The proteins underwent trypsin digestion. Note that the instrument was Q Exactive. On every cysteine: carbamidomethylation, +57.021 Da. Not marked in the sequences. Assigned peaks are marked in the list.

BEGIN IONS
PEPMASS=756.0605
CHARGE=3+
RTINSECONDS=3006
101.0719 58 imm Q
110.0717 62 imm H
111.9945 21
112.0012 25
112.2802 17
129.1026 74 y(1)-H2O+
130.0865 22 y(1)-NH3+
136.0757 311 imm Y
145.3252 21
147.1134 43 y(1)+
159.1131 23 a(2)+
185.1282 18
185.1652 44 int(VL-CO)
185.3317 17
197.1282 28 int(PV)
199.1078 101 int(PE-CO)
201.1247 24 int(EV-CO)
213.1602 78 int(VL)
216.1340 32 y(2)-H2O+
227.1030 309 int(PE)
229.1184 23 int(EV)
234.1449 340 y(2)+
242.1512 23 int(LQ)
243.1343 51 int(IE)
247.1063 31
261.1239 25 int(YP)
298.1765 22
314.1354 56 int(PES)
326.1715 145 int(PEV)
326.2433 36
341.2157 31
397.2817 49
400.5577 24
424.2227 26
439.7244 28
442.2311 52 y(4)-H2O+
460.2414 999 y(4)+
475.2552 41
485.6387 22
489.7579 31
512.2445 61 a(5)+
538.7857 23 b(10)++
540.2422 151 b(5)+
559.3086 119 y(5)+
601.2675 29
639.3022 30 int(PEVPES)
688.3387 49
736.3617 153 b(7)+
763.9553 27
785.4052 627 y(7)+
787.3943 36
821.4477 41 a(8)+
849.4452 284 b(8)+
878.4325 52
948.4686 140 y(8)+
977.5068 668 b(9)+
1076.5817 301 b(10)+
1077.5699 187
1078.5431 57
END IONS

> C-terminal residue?
K = lysine.

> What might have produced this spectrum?
1) VSSEHPVLQVIEYPEVPESK, 99%

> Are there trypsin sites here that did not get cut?
None were missed.